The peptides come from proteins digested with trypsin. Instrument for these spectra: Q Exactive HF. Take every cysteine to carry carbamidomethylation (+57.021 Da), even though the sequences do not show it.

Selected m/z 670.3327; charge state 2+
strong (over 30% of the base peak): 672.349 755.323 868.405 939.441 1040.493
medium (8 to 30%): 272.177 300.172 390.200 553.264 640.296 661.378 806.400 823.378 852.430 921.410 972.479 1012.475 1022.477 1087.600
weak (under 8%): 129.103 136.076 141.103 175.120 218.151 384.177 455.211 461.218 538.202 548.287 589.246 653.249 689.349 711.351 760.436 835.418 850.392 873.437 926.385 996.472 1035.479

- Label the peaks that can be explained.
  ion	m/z
y2	218.151
y4	390.200
y5	553.264
y6	640.296
y7	755.323
y8	868.405
y9	939.441
y10	1040.493
b2	300.172
y1-H2O	129.103
y8-H2O	850.392
y9-H2O++	461.218
y10-H2O	1022.477
a2	272.177
Imm-Y	136.076

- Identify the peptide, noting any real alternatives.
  {"LWTAIDSYGDAK": "secure, 99%"}